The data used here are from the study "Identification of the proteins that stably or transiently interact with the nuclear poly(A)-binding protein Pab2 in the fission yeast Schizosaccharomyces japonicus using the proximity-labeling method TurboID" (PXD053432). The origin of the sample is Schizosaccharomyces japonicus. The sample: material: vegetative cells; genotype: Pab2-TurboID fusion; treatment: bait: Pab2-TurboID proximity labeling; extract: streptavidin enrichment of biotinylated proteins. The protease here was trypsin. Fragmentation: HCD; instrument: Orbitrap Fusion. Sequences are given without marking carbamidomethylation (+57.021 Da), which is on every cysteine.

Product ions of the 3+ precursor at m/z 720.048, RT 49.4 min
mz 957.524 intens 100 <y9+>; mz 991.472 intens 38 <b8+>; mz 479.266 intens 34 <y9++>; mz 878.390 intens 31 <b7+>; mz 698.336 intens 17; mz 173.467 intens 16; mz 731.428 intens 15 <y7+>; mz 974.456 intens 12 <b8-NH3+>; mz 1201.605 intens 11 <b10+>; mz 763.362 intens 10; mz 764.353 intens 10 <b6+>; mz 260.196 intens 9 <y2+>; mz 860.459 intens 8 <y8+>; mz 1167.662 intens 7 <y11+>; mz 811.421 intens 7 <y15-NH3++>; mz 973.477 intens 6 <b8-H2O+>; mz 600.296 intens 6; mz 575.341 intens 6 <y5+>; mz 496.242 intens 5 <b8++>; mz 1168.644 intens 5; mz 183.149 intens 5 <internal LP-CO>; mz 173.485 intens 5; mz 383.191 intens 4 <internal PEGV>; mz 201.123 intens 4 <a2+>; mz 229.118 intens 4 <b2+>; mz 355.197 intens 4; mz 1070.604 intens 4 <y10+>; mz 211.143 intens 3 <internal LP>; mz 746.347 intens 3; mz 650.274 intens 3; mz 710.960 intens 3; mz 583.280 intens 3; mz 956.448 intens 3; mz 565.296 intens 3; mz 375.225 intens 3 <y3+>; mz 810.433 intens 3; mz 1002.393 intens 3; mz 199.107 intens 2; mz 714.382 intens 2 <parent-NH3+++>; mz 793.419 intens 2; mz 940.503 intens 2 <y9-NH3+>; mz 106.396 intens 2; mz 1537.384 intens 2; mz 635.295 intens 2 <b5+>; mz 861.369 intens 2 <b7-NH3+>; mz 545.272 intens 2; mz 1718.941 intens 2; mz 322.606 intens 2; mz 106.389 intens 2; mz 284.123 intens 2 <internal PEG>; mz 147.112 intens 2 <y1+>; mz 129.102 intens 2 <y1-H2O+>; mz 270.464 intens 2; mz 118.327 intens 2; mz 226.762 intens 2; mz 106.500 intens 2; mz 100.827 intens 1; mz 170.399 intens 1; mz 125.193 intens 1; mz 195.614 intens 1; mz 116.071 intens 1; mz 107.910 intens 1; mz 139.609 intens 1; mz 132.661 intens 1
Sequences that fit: {"DIYKDENLPIPEGVTVDIK": "99%"}
Elemental formula: C97H156N22O33
Protein: 60S ribosomal protein L9 (rpl9b, B6JWH2)
Species: Schizosaccharomyces japonicus
Order not shown by the fragments: D1-I2, Y3-D5, G13-V14, T15-V16